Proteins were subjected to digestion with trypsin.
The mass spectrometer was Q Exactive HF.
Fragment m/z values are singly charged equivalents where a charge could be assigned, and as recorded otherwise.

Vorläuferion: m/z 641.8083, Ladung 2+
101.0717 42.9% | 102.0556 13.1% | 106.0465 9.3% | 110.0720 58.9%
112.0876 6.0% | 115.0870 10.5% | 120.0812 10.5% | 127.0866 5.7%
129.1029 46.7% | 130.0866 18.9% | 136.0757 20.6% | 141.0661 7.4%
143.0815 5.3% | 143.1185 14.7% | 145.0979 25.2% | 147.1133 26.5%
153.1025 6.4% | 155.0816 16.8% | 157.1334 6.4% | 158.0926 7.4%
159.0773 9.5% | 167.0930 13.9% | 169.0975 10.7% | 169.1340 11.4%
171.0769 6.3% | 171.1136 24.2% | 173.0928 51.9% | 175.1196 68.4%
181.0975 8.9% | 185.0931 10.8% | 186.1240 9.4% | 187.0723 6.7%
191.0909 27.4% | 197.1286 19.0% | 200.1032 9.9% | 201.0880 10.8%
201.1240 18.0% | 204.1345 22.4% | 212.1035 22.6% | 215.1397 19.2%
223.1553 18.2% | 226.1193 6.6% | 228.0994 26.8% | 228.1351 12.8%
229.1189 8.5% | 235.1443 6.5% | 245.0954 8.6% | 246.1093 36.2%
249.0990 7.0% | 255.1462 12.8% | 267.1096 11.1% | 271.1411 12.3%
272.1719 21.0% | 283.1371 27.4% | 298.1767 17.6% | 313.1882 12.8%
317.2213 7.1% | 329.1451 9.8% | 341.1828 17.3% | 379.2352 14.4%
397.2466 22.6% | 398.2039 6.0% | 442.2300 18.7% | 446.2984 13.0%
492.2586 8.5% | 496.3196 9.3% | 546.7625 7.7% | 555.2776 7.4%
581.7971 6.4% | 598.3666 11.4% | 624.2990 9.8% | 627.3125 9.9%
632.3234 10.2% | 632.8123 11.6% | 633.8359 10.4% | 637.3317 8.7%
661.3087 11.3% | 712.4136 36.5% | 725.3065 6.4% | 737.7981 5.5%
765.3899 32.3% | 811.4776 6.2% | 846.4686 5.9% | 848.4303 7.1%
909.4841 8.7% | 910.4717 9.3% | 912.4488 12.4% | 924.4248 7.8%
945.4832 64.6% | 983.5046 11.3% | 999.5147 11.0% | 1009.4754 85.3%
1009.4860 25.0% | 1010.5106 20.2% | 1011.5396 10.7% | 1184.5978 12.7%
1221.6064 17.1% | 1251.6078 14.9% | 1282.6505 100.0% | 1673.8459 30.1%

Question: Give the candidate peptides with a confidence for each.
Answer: TATPM[Oxidation]QESVFR
Chance of being right: 99%

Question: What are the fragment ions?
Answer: y1 (175.12), y5 (637.33), y6 (765.39), y8 (1009.48), b2 (173.09), y1-NH3 (158.09), y7-CH4SO (848.43), y8-CH4SO (945.48), y9-H2O²⁺ (546.76), b2-H2O (155.08), a2 (145.10), parent-H2O²⁺ (632.81), Q immonium (101.07), E immonium (102.06), R-NH3 immonium (112.09), F immonium (120.08)